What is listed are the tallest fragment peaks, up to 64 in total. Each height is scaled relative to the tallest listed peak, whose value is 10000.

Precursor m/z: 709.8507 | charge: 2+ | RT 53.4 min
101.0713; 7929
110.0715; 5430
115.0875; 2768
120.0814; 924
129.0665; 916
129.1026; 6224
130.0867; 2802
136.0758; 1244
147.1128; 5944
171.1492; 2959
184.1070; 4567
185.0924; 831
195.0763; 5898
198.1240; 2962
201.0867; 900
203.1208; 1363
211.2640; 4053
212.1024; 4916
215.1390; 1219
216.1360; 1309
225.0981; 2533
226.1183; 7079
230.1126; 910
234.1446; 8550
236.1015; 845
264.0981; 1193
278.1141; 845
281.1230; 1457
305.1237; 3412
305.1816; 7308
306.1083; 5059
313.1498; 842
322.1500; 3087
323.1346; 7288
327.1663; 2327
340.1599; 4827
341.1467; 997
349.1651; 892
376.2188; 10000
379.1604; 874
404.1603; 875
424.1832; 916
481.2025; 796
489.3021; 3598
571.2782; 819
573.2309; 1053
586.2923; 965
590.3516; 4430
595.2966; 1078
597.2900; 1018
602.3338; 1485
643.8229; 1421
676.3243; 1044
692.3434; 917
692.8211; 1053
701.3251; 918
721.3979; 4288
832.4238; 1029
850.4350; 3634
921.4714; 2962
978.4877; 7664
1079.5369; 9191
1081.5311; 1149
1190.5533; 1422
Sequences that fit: {"NPQTGAEMTIAASK": "firm"}
Modified residues: none | Explained intensity: 73% | Bond coverage: 12 of 13 | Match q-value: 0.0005 | Observed mass: 1417.687 Da | Order not shown by the fragments: N1-P2
Peak assignments:
101.0713: Q immonium
129.0665: internal-GA
129.1026: y1-H2O
130.0867: y1-NH3
147.1128: y1
184.1070: a2
195.0763: b2-NH3
198.1240: internal-PQ-CO
201.0867: internal-AE
212.1024: b2
215.1390: internal-TI
216.1360: y2-H2O
226.1183: internal-PQ
230.1126: internal-QT
234.1446: y2
305.1816: y3
322.1500: b3-H2O
323.1346: b3-NH3
327.1663: internal-PQT
340.1599: b3
376.2188: y4
424.1832: b4-NH3
481.2025: b5-NH3
489.3021: y5
590.3516: y6
595.2966: y12-H2O(2+)
643.8229: y13-H2O(2+)
721.3979: y7
832.4238: y8-H2O
850.4350: y8
921.4714: y9
978.4877: y10
1079.5369: y11

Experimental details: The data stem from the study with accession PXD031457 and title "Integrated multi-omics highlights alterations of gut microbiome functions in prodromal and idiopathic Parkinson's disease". Conditions of this sample: organism: human gut metagenome; material: feces; clinical group: idiopathic REM sleep behaviour disorder. Proteins were cut into peptides with trypsin. Recorded on Q Exactive HF.